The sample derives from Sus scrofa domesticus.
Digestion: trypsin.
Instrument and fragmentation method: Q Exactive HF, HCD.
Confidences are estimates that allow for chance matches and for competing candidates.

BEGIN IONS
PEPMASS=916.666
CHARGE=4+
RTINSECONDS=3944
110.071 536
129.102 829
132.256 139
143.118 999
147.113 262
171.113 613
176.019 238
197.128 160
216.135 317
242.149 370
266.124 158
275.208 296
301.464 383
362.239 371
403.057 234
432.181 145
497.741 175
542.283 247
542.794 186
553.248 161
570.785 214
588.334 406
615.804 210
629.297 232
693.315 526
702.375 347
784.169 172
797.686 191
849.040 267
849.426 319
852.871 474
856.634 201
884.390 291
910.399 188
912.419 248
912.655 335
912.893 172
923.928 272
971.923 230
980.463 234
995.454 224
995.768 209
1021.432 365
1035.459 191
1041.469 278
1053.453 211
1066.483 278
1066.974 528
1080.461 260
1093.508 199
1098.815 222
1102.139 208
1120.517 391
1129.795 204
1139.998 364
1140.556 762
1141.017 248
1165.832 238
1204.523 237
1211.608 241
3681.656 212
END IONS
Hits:
1. GLAEGDHGFHVHQFGDNTQGC(+57.02)TSAGPHFNPESKK (prob. 99%)
PTMs: carbamidomethylation on C21
Elemental formula: C157H227N49O52S
Calculated mass: 3662.6345 Da
Share of listed intensity explained: 55%
Backbone bonds with an ion: 18 of 33
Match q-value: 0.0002
From protein: Superoxide dismutase [Cu-Zn] (SOD1, P04178)
Measured neutral mass: 3662.635 Da
Order taken from the database: G1-L2, E4-H7, G8-F9, G15-D16, N17-S23, P26-F28, P30-E31
Identified fragments:
- y1, 147.113
- y2, 275.208
- y3, 362.239
- y5, 588.334
- y6, 702.375
- y9^2, 542.283
- y10^2, 570.785
- y11, 1211.608
- y18^2, 980.463
- y20^2, 1066.483
- y21^2, 1139.998
- y27^3, 995.454
- b2, 171.113
- b3, 242.149
- b9, 884.390
- b10, 1021.432
- b11, 1120.517
- b12^2, 629.297
- b13^2, 693.315
- b16^2, 852.871
- y1-H2O, 129.102
- y18-NH3^2, 971.923
- a2, 143.118
- prec-NH3^4, 912.419
- internal-SK, 216.135
- internal-HQ, 266.124
- immonium H, 110.071